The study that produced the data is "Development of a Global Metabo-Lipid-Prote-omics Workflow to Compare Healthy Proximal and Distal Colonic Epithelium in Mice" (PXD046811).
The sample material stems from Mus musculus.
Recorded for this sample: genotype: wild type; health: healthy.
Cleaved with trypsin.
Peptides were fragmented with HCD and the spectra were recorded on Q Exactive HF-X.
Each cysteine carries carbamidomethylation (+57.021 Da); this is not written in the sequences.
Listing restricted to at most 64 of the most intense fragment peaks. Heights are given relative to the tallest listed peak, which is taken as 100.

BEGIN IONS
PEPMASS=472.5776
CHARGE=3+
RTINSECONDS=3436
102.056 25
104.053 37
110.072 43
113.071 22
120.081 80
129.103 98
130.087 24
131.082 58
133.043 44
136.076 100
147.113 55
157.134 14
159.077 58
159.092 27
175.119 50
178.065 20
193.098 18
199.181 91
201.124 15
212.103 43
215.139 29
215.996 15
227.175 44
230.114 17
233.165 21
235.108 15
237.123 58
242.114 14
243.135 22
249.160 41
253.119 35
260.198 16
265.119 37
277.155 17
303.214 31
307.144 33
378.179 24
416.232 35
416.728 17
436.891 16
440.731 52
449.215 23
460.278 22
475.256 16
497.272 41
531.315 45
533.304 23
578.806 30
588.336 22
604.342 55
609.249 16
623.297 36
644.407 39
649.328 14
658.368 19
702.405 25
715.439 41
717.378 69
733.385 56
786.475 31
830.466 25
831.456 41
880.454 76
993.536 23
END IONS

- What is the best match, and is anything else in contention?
  ASTYLFEATEKR, 0.99

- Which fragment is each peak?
  175.12 is y1, 303.21 is y2, 533.30 is y4, 604.34 is y5, 733.39 is y6, 880.45 is y7, 440.73 is y7(2+), 993.54 is y8, 497.27 is y8(2+), 578.81 is y9(2+), 159.08 is b2, 242.11 is b3-18, 131.08 is a2, 102.06 is immonium E, 120.08 is immonium F, 136.08 is immonium Y

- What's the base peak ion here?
  At m/z 136.076 the ion is immonium Y, which denotes the immonium ion of tyrosine.

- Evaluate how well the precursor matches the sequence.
  With a calculated m/z of 472.5770, the error comes to +1.2 ppm.